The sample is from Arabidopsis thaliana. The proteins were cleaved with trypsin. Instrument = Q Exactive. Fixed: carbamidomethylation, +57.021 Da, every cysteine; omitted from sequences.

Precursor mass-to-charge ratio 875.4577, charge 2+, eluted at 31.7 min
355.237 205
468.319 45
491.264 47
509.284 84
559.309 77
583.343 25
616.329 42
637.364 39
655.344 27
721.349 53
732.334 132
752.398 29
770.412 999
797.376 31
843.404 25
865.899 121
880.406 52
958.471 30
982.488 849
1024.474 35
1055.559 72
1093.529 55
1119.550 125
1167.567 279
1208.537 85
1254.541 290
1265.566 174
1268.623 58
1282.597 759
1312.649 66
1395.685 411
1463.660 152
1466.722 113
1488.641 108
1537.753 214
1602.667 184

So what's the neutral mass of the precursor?
Using (m/z − 1.00728) × 2, the mass is 1748.901 Da.

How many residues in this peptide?
It contains 18 residues.

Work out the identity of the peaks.
- y5+, 559.31
- y6+, 616.33
- y8+, 770.41
- y10+, 982.49
- y12+, 1167.57
- y13+, 1282.60
- y14+, 1395.69
- y15+, 1466.72
- y16+, 1537.75
- b4+, 355.24
- b5+, 468.32
- b6+, 583.34
- y7-H2O+, 655.34
- y8-H2O+, 752.40
- y11-NH3+, 1093.53
- y13-NH3+, 1265.57

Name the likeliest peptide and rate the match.
1. LVAAIDGQPDPGGPTVKD	99%

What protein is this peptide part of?
UPF0603 protein At1g54780, chloroplastic (At1g54780, Q9ZVL6), residues 222 to 239.

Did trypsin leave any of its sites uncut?
It contains 1, located after K17.